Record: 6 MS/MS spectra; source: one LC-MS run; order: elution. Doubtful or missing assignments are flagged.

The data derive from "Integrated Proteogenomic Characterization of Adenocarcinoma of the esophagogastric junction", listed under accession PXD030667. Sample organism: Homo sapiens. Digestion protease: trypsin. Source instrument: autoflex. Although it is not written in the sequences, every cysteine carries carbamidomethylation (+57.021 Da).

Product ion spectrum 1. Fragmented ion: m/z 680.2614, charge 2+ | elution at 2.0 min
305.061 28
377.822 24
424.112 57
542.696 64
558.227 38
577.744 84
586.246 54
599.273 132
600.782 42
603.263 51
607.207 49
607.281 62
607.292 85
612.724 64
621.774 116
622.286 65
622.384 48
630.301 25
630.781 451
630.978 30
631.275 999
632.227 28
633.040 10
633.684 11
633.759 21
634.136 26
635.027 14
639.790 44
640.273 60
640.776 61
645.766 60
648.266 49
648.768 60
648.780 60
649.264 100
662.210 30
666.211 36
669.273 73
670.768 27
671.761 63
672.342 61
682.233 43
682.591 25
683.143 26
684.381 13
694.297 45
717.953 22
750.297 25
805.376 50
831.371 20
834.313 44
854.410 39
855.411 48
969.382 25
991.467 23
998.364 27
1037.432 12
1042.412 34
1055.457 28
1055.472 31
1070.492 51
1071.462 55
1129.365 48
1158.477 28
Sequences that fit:
#1 HS(+79.97)HSHSPM(+15.99)STR, moderate
#2 HSHSHS(+79.97)PM(+15.99)STR, very weak
#3 HSHS(+79.97)HSPM(+15.99)STR, very weak
Annotated peaks (best match): 607.292 is y5, 831.371 is y7, 1055.472 is y9, 305.061 is b2, 666.211 is b5, 542.696 is b9²⁺, 854.410 is y8-CH4SO, 991.467 is y9-CH4SO, 424.112 is b3-H2O, 631.275 is precursor-H3PO4²⁺, 648.266 is precursor-CH4SO²⁺, 671.761 is precursor-NH3²⁺, 648.768 is precursor-CH4SO²⁺+i

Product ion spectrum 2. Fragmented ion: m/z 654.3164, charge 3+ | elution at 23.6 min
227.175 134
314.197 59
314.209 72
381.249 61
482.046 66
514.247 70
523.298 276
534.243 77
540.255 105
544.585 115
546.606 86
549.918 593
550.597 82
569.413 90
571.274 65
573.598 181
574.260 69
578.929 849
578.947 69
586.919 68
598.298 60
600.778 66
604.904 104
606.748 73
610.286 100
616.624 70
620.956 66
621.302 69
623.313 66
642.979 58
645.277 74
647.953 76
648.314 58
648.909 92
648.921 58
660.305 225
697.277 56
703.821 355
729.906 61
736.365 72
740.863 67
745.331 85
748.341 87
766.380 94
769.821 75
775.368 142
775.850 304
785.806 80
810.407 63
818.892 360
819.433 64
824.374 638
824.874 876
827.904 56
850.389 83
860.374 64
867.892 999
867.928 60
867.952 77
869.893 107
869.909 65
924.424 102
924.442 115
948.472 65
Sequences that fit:
#1 IISPGSSTPSSTRS(+79.97)PPPGR, weak
#2 IISPGSST(+79.97)PSSTRSPPPGR, very weak
#3 IISPGSSTPS(+79.97)STRSPPPGR, very weak
#4 IISPGSSTPSS(+79.97)TRSPPPGR, very weak
Annotated peaks (best match): 523.298 is y5, 660.305 is y12²⁺, 703.821 is y13²⁺, 775.850 is y15²⁺, 824.374 is y16²⁺, 549.918 is y16³⁺, 867.892 is y17²⁺, 578.929 is y17³⁺, 924.442 is y18²⁺, 616.624 is y18³⁺, 227.175 is b2, 314.209 is b3, 600.778 is y11-H2O²⁺, 648.314 is precursor-H2O³⁺, 824.874 is y16²⁺+i

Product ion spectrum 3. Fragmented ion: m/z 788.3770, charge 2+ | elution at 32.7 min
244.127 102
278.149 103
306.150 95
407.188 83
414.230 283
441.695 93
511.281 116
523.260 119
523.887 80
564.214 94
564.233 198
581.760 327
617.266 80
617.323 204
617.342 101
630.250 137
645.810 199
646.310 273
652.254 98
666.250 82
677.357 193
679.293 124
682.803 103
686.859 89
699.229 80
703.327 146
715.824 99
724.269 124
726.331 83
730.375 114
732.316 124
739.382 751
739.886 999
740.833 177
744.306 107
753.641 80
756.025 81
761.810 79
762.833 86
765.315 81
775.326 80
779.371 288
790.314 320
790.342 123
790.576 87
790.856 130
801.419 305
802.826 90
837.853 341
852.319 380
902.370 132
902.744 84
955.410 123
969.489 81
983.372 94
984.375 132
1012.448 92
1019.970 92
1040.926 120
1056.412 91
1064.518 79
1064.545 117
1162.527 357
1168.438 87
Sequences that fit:
#1 AVDKPPS(+79.97)PSPIEMK, strong
Stretches of unproven order: A1-V2, P6-S7, P8-S9, P10-I11, M13-K14
Annotated peaks: 278.149 is y2, 407.188 is y3, 617.323 is y5, 801.419 is y7, 1162.527 is y10, 581.760 is y10²⁺, 645.810 is y11²⁺, 703.327 is y12²⁺, 414.230 is b4, 511.281 is b5, 775.326 is b7, 1064.545 is y10-H3PO4, 677.357 is b7-H3PO4, 739.382 is precursor-H3PO4²⁺, 779.371 is precursor-H2O²⁺, 646.310 is y11²⁺+i, 739.886 is precursor-H3PO4²⁺+i

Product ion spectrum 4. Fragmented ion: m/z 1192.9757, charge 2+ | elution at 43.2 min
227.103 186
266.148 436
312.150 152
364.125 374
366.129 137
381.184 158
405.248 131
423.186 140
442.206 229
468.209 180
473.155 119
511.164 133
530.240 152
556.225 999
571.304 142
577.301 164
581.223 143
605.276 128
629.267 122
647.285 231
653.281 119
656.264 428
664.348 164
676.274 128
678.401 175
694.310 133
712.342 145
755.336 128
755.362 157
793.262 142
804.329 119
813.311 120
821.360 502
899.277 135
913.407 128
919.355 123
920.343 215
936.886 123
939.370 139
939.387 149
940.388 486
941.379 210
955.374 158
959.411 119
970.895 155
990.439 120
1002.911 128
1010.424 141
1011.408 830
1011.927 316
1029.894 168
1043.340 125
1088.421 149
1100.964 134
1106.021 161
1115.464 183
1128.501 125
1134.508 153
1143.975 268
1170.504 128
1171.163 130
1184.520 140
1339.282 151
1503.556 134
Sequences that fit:
#1 S(+79.97)PVPDVEDPATEEPGESFCDK, strong
Stretches of unproven order: S1-V3, P4-E7, P9-E13, P14-E16, S17-K21
Annotated peaks: 656.264 is y5, 939.387 is y8, 1011.408 is y18²⁺, 364.125 is b3, 804.329 is b7, 919.355 is b8, 676.274 is y12-H2O²⁺, 1002.911 is y18-NH3²⁺, 1100.964 is y20-NH3²⁺, 266.148 is b3-H3PO4, 577.301 is b6-H3PO4, 821.360 is b8-H3PO4, 1143.975 is precursor-H3PO4²⁺, 556.225 is internal-PDVED

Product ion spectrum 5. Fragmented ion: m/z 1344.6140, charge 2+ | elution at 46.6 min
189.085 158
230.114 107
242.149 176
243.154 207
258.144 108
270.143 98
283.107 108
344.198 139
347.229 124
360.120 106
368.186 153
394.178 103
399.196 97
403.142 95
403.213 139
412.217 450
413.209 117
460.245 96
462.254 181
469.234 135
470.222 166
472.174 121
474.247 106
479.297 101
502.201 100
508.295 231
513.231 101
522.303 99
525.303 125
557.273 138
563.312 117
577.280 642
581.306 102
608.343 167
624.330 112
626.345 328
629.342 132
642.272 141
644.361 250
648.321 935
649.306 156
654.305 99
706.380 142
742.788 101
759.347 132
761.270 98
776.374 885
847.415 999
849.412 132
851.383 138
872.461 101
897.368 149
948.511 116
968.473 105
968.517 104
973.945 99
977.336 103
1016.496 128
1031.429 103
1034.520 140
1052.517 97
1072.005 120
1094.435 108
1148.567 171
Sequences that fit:
#1 IQTSLTSASLGSADENS(+79.97)VAQADDSLK, weak
#2 IQTSLTSASLGS(+79.97)ADENSVAQADDSLK, very weak
#3 IQTSLTSAS(+79.97)LGSADENSVAQADDSLK, very weak
Annotated peaks (best match): 347.229 is y3, 462.254 is y4, 577.280 is y5, 648.321 is y6, 776.374 is y7, 847.415 is y8, 242.149 is b2, 644.361 is b6, 759.347 is y7-NH3, 973.945 is y20-H3PO4²⁺, 412.217 is b4-H2O, 525.303 is b5-H2O, 626.345 is b6-H2O, 189.085 is internal-TS, 230.114 is internal-QT, 258.144 is internal-SLG, 403.142 is internal-SADE

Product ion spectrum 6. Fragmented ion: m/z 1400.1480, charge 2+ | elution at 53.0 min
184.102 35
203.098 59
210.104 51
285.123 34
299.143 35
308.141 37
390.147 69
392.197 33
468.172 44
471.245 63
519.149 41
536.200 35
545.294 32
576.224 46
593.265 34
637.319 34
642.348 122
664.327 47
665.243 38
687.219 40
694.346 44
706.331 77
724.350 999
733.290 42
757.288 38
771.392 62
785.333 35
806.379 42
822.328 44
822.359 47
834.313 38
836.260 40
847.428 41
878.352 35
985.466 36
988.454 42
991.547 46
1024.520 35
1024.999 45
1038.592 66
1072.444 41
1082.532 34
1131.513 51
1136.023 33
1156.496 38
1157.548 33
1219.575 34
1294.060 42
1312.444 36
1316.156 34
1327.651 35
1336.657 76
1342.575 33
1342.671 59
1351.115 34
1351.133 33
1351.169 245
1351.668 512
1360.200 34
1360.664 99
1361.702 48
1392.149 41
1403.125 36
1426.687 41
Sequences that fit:
#1 WQRPSS(+79.97)PPPFLPAASEEAEPAEGLR, moderate
#2 WQRPS(+79.97)SPPPFLPAASEEAEPAEGLR, very weak
Annotated peaks (best match): 545.294 is y5, 642.348 is y6, 771.392 is y7, 1426.687 is y14, 471.245 is b3, 822.328 is b6, 1082.532 is y10-H2O, 637.319 is b5-H2O, 724.350 is b6-H3PO4, 1351.169 is precursor-H3PO4²⁺, 1351.668 is precursor-H3PO4²⁺+i